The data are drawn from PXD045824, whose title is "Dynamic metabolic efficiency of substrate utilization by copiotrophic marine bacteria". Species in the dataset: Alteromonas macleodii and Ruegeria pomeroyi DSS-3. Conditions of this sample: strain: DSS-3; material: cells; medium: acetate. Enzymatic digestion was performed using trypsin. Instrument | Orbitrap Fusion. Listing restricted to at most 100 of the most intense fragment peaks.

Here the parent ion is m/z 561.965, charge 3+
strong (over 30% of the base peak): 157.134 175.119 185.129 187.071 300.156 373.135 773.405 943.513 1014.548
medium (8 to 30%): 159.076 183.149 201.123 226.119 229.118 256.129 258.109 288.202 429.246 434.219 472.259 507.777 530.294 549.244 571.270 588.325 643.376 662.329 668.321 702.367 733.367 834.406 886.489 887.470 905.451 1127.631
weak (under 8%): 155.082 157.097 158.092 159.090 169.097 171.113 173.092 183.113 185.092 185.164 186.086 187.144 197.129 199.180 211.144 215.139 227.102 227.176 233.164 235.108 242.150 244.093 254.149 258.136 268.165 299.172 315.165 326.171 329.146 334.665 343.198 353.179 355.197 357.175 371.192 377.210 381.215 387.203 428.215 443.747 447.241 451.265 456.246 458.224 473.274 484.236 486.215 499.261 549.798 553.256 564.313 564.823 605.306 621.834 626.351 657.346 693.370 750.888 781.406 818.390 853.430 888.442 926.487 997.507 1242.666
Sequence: ALDAADIAGIANHYIR [firm]
Mods: none; Chemical formula: C74H118N22O23; Calculated mass: 1682.8740 Da; Bond coverage: 14 of 15; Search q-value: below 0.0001; Source protein: Phosphinothricin N-acetyltransferase, putative (SPO1107, Q5LUE7); Position in protein: 8-23; Protein's organism: Ruegeria pomeroyi; Residues the ladder does not order: A1-L2
Peak labels: 175.119 is y1; 288.202 is y2; 451.265 is y3; 588.325 is y4; 702.367 is y5; 773.405 is y6; 387.203 is y6++; 886.489 is y7; 443.747 is y7++; 943.513 is y8; 472.259 is y8++; 1014.548 is y9; 507.777 is y9++; 1127.631 is y10; 564.313 is y10++; 1242.666 is y11; 621.834 is y11++; 657.346 is y12++; 185.129 is b2; 300.156 is b3; 371.192 is b4; 158.092 is y1-NH3; 926.487 is y8-NH3; 499.261 is y9-NH3++; 353.179 is b4-H2O; 157.134 is a2; 343.198 is a4; 159.076 is internal DA-CO; 171.113 is internal GI; 186.086 is internal AN; 187.071 is internal DA; 201.123 is internal LD-CO; 229.118 is internal LD; 242.150 is internal IAG; 258.109 is internal DAA; 299.172 is internal IAN; 357.175 is internal DIAG; 373.135 is internal DAAD